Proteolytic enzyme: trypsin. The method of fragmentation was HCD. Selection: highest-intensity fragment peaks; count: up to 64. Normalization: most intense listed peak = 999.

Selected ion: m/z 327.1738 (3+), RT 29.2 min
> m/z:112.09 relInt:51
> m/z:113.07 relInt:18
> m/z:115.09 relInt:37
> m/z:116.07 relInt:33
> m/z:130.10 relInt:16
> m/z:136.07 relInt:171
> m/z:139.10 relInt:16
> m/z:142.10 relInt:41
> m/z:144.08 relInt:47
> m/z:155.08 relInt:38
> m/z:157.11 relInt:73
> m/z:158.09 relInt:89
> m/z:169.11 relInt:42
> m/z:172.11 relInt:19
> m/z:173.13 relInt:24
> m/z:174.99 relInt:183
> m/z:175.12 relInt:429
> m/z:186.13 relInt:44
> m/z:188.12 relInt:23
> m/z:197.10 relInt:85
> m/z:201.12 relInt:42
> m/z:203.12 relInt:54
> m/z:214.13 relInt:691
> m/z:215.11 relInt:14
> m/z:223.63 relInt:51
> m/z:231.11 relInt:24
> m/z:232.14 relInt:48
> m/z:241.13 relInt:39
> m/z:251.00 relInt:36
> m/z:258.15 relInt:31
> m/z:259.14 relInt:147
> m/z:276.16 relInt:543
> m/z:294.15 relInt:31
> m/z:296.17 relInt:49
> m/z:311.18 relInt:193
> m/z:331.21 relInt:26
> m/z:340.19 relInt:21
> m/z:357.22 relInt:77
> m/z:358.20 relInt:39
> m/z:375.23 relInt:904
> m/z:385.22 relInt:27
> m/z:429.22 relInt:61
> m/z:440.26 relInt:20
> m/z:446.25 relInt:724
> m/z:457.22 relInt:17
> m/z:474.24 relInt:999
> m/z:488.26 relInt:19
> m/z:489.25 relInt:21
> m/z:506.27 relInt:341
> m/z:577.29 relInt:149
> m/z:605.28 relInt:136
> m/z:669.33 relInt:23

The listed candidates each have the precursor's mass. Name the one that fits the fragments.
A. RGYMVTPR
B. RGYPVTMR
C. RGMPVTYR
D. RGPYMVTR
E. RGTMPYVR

D fits best. Looking at matched b and y ions, we get 2 for A, 4 for B, 2 for C, 10 for D and 3 for E.

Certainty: 99%
Peak annotations: imm R-NH3 (112.09) | imm Y (136.07) | internal GP (155.08) | y1-H2O (157.11) | y1-NH3 (158.09) | internal VT-CO (173.13) | y1 (175.12) | a2 (186.13) | y3++ (188.12) | b2-NH3 (197.10) | internal VT (201.12) | internal MV-CO (203.12) | b2 (214.13) | internal MV (231.11) | y2-H2O (258.15) | y2-NH3 (259.14) | y2 (276.16) | b3-NH3 (294.15) | b3 (311.18) | y3-H2O (357.22) | y3-NH3 (358.20) | y3 (375.23) | a4 (446.25) | b4-NH3 (457.22) | b4 (474.24) | y4-H2O (488.26) | y4-NH3 (489.25) | y4 (506.27) | a5 (577.29) | b5 (605.28) | y5 (669.33)